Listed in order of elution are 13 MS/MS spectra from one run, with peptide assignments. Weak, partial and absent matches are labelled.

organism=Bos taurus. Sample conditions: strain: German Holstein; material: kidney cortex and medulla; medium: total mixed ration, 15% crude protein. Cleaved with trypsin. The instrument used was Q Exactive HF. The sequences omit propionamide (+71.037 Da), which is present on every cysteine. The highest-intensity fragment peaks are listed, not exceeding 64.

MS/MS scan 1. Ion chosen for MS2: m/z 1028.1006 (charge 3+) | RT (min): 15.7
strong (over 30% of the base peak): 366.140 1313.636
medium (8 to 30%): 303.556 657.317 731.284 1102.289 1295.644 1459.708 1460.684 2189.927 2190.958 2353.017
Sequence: AEQGSEEGEEEEEEGESKADDPYAHLSK isolated at M+3 [60%]
Identified fragments: y12-H2O+ 1313.64 | y13+ 1460.68 | y12-H2O++ 657.32 | b7+ 731.28

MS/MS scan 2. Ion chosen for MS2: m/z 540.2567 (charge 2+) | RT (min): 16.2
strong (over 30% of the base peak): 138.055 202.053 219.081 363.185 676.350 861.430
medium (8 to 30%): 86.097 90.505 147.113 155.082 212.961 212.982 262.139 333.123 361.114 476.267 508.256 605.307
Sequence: AM[Oxidation]NAAEITDK [99%]
Monoisotopic mass: 1078.4965 Da
Bonds covered: 8 of 9
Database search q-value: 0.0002
Identified fragments: y8+ 861.43 | b2+ 219.08 | y6+ 676.35 | y3+ 363.19 | precursor-CH4SO++ 508.26 | b3+ 333.12 | y2+ 262.14 | y4+ 476.27 | y5+ 605.31 | y1+ 147.11 | imm L/I 86.10 | b2-CH4SO+ 155.08

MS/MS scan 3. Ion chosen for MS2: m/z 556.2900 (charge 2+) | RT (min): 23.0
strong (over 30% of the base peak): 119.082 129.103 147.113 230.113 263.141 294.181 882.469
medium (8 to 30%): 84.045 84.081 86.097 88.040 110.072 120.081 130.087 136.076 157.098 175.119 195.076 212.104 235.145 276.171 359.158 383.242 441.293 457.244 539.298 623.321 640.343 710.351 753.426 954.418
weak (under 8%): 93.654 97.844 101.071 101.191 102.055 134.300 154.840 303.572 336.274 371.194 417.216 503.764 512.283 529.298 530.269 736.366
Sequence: TQELQEHVK [99%]
Monoisotopic mass: 1110.5669 Da
Bonds covered: 6 of 8
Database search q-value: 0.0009
From protein: medium-chain acyl-CoA ligase (ACSM5, E1BHV3)
Identified fragments: y1-H2O+ 129.10 | b2+ 230.11 | y7+ 882.47 | y1+ 147.11 | imm L/I 86.10 | imm K-NH3 84.08 | y6+ 753.43 | imm H 110.07 | y1-NH3+ 130.09 | y5-NH3+ 623.32 | b3+ 359.16 | y3+ 383.24 | imm E-H2O 84.05 | y5+ 640.34 | b2-H2O+ 212.10 | imm E 102.06 | imm Q 101.07 | int. QEL 371.19 | y4+ 512.28

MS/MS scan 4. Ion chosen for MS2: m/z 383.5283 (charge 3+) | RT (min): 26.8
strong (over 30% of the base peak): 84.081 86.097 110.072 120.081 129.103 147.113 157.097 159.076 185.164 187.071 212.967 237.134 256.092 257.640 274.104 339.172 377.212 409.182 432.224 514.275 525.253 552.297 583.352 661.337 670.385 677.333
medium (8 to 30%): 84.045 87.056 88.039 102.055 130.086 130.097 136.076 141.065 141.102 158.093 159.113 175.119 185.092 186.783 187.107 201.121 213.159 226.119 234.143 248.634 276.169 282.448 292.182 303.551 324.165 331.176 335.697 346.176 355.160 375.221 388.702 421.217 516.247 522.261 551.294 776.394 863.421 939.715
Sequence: not identified

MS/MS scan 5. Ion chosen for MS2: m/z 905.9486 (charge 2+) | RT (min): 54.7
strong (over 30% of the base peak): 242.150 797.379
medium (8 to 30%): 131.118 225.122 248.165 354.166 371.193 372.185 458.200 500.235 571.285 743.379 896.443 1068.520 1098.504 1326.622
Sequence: LQELEEATVPELHSSQ isolated at M+1 [99%]
Monoisotopic mass: 1808.8792 Da
Bonds covered: 7 of 15
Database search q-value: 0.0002
From protein: Dual specificity protein phosphatase 19 (DUSP19, A0AAA9TVN4)
Identified fragments: y7+ 797.38 | b2+ 242.15 | b3+ 371.19 | y5+ 571.29 | y4+ 458.20 | y8+ 896.44 | b3-NH3+ 354.17 | y12+ 1326.62 | int. QELE 500.24 | b2-NH3+ 225.12

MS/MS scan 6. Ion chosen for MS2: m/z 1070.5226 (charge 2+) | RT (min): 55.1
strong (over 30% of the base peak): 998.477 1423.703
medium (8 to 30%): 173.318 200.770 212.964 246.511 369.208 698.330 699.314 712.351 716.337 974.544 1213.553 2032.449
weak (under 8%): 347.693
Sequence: GGGYGPQVPLSQPPEEELER isolated at M+1 [60%]
Identified fragments: y12+ 1423.70 | y8+ 998.48 | b8+ 716.34 | b8-NH3+ 699.31 | b8-H2O+ 698.33 | y12++ 712.35 | y10+ 1213.55

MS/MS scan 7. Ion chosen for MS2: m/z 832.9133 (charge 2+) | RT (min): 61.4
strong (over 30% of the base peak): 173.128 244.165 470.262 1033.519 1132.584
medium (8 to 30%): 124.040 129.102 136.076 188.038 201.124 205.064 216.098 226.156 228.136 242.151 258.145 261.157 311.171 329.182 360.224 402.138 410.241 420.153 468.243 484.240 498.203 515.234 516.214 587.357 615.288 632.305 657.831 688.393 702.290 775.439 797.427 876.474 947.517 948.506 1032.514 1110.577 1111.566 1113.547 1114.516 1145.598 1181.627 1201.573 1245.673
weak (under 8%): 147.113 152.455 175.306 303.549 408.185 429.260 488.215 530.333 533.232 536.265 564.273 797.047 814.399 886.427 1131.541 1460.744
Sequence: unassigned

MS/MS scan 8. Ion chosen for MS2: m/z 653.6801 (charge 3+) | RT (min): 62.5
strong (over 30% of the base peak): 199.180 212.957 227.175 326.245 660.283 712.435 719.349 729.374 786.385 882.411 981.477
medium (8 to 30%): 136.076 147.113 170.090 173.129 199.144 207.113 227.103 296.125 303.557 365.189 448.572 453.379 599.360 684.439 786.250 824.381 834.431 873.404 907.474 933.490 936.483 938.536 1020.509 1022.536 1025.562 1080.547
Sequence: TVRELLPESFGPEDLQK isolated at M+1 [90%]
Monoisotopic mass: 1957.0157 Da
Bonds covered: 7 of 16
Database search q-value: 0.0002
From protein: Cytidine deaminase (CDA, A0AAA9TAP6)
Identified fragments: b6+ 712.44 | y7+ 786.39 | y6+ 729.37 | y1+ 147.11 | y9+ 1020.51 | b8+ 938.54 | a2+ 173.13 | b9+ 1025.56 | a6+ 684.44 | b5+ 599.36 | y6++ 365.19

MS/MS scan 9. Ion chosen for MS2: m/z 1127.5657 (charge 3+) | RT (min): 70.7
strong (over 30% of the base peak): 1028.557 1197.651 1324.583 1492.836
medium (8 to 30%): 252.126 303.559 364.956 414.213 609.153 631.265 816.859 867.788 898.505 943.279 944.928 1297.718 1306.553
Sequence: EAGRPPAASEGEGDPPGGPASPVVAPMPLAEVELK isolated at M+1 [60%]
Identified fragments: b14+ 1324.58 | y21++ 1028.56 | y11+ 1197.65 | y14+ 1492.84 | b4+ 414.21 | b14-H2O+ 1306.55 | b18++ 816.86

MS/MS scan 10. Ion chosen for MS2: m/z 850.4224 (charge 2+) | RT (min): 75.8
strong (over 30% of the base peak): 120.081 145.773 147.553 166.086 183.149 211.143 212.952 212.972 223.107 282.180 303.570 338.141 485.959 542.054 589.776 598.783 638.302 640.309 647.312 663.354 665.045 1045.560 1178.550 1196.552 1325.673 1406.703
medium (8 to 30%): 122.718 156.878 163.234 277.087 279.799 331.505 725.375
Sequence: M[Oxidation]ELLHPLGSDSPIAGF [90%]
Monoisotopic mass: 1698.8287 Da
Bonds covered: 7 of 15
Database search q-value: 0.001
From protein: Methylmalonyl-CoA epimerase, mitochondrial (MCEE, Q2KIZ3)
Identified fragments: b11+ 1196.55 | y1+ 166.09 | b11-H2O++ 589.78 | b12-H2O++ 638.30 | imm F 120.08 | int. PL-CO 183.15 | b5+ 640.31 | b11-H2O+ 1178.55 | y2+ 223.11 | b11++ 598.78 | b12++ 647.31 | int. PIA 282.18 | b13+ 1406.70 | int. PL 211.14 | b2+ 277.09

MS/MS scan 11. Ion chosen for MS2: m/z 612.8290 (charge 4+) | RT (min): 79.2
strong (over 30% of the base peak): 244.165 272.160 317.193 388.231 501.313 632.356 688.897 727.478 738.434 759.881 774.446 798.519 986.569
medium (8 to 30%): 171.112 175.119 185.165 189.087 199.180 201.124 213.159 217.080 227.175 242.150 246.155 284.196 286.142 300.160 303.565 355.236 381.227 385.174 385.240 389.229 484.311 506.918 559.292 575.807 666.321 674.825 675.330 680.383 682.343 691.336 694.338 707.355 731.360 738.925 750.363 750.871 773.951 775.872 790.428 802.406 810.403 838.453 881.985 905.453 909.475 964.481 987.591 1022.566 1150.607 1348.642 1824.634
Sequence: VANTPHAVSSPTADLGMALLLAAAR isolated at M+1 [99%]
Monoisotopic mass: 2446.3002 Da
Bonds covered: 13 of 24
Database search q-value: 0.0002
From protein: Uncharacterized protein (LOC515578, G3N069)
Identified fragments: y5+ 501.31 | y4+ 388.23 | y7+ 727.48 | b16++ 759.88 | y10+ 986.57 | y8+ 798.52 | y3+ 317.19 | b2+ 171.11 | b14++ isotope 675.33 | y21-H2O++ 1022.57 | b14++ 674.83 | y1+ 175.12 | int. PTAD 385.17 | b16-H2O++ 750.87 | b10+ 964.48 | b14-NH3++ 666.32 | b8+ 790.43 | y2+ 246.16 | b15++ 731.36 | b14+ 1348.64

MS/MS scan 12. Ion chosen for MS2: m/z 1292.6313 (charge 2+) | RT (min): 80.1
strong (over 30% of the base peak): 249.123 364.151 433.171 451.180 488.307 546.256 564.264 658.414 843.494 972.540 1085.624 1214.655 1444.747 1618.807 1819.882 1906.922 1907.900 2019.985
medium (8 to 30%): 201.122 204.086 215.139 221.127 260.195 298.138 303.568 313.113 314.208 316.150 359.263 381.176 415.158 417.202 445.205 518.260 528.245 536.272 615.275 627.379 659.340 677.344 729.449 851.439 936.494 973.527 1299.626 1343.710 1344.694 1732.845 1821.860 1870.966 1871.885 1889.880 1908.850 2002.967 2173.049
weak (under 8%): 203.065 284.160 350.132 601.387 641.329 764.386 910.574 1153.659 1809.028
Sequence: TFDSIISSNCTEELENAGIEVLK isolated at M+1 [99%]
Monoisotopic mass: 2582.2422 Da
Bonds covered: 20 of 22
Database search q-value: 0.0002
From protein: Glutathione reductase (GSR, E1BKZ1)
Identified fragments: y17+ 1906.92 | b5-H2O+ 546.26 | b4-H2O+ 433.17 | y6+ 658.41 | b4+ 451.18 | y8+ 843.49 | y16+ 1819.88 | y9+ 972.54 | y18+ 2019.99 | y4+ 488.31 | y14+ 1618.81 | y11+ 1214.66 | b3+ 364.15 | y10+ 1085.62 | b5+ 564.26 | b2+ 249.12 | y13+ 1444.75 | a5+ 536.27 | b17-NH3+ 1908.85 | y15+ 1732.85 | y7+ 729.45 | y2+ 260.20 | y12+ 1343.71 | y3+ 359.26 | a2+ 221.13 | b6-H2O+ 659.34 | b6+ 677.34 | int. SI 201.12 | y17-NH3+ 1889.88 | int. DSI 316.15 | int. SII 314.21 | int. DSI-H2O 298.14 | y18-NH3+ 2002.97 | b7+ 764.39 | int. FDS 350.13 | y5+ 601.39 | int. DS 203.07

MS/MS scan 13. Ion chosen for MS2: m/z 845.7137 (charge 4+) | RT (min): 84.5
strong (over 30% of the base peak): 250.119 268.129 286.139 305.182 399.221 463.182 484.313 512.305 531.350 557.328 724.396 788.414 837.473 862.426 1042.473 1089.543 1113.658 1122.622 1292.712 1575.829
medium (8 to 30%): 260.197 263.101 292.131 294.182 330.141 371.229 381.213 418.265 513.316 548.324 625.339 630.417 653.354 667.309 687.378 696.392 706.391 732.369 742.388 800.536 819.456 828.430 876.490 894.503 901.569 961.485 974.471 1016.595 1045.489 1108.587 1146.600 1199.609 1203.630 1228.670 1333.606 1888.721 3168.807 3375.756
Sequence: ALAGGPSAVLGLDVAPSTLLPSYDPDTGLVLLTGK isolated at M+1 [90%]
Monoisotopic mass: 3377.8334 Da
Bonds covered: 14 of 34
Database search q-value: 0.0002
From protein: Coronin-7 (CORO7, Q0V8F1)
Identified fragments: y11+ 1113.66 | int. PSYD 463.18 | b13+ 1122.62 | y15+ 1575.83 | int. LGLD 399.22 | y15++ 788.41 | b9+ 724.40 | b15+ 1292.71 | y11++ 557.33 | int. PSTLL 512.31 | int. GLD 286.14 | b10+ 837.47 | y5+ 531.35 | y3+ 305.18 | b11+ 894.50 | y9+ 901.57 | y6+ 630.42 | int. SAVL 371.23 | y10+ 1016.60 | y13-H2O++ 687.38 | y12+ 1228.67 | b11-H2O+ 876.49 | b9-H2O+ 706.39 | y11-H2O++ 548.32 | y4+ 418.27